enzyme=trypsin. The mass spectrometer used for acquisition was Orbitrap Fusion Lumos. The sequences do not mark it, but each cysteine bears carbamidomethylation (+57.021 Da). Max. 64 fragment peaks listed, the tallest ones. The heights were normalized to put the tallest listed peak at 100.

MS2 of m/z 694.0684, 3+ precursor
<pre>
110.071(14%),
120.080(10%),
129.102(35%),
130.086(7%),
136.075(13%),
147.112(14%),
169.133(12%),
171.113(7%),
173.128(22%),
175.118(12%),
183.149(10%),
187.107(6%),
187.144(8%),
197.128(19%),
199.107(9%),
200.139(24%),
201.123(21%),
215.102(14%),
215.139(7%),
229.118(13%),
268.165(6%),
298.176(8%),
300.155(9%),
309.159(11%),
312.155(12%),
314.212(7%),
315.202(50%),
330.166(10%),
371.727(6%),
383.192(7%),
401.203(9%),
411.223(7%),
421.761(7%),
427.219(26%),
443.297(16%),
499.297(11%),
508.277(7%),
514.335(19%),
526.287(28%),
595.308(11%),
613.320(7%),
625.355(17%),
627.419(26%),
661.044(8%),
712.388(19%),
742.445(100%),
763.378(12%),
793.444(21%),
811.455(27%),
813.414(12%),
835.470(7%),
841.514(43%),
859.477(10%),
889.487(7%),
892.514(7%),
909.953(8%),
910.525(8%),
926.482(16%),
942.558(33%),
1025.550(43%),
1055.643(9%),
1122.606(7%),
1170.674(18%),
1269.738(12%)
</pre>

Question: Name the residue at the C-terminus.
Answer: K, lysine.

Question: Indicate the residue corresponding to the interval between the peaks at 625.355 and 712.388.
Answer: The distance between the peaks is 87.033, which fits the residue mass of serine (S), 87.032.

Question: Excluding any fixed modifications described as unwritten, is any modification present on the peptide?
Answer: Yes, it is modified: deamidation on N14.

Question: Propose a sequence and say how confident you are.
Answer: VPTLDVSVVDLTVN[+0.9840]LAKPAK
ID confidence: 95%
Other contenders: none in contention

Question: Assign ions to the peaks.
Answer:
y1-H2O: 129.102
y1-NH3: 130.086
y1: 147.112
a2: 169.133
int PT-CO: 171.113
int VS: 187.107
int TL-CO: 187.144
b2: 197.128
int PT: 199.107
y2-H2O: 200.139
y2-NH3: 201.123
int DV: 215.102
int TL: 215.139
int LD: 229.118
b3: 298.176
int N[+0.9840]LA: 300.155
int TLD-H2O: 312.155
y6++: 314.212
y3: 315.202
int TLD: 330.166
y7++: 371.727
int DVSV: 401.203
int PTLD: 427.219
y4: 443.297
b5-H2O: 508.277
y5: 514.335
b5: 526.287
int PTLDVS: 613.320
b6: 625.355
y6: 627.419
y19+++: 661.044
b7: 712.388
y7: 742.445
b8-H2O: 793.444
b8: 811.455
y16++: 835.470
y8: 841.514
b9-H2O: 892.514
b9: 910.525
y9: 942.558
b10: 1025.550
y10: 1055.643
y11: 1170.674
y12: 1269.738